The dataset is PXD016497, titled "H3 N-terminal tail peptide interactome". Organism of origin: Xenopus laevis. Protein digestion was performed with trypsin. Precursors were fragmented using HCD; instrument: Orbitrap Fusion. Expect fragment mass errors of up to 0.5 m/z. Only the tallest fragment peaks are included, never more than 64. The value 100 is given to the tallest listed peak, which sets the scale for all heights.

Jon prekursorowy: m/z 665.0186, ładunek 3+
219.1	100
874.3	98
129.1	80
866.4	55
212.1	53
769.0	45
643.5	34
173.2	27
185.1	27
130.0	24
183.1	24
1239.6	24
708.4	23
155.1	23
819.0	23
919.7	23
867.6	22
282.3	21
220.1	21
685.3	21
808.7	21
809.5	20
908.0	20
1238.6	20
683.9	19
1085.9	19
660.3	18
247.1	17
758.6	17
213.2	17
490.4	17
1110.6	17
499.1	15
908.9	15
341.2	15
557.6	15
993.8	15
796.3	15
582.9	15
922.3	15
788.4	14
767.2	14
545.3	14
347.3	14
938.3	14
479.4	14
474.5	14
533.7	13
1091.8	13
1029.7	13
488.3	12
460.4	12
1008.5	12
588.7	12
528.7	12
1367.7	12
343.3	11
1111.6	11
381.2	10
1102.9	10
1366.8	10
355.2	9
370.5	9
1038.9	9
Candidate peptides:
1) M(ox)VPLAVQQCLSVYNQRK (98%)
Mods: oxidation on M1 | Elemental formula: C86H145N25O25S2 | Mass error: +2.7 ppm | Share of listed intensity explained: 35% | Neutral mass: 1992.034 Da
Ion assignments:
m/z 129.1: y1-18
m/z 219.1: a2
m/z 247.1: b2
m/z 545.3: y4
m/z 643.5: b12(2+)
m/z 683.9: y11(2+)
m/z 708.4: y5
m/z 769.0: y13(2+)
m/z 874.3: y15(2+)
m/z 1110.6: y9
m/z 1111.6: y9 isotope
m/z 1238.6: y10
m/z 1366.8: y11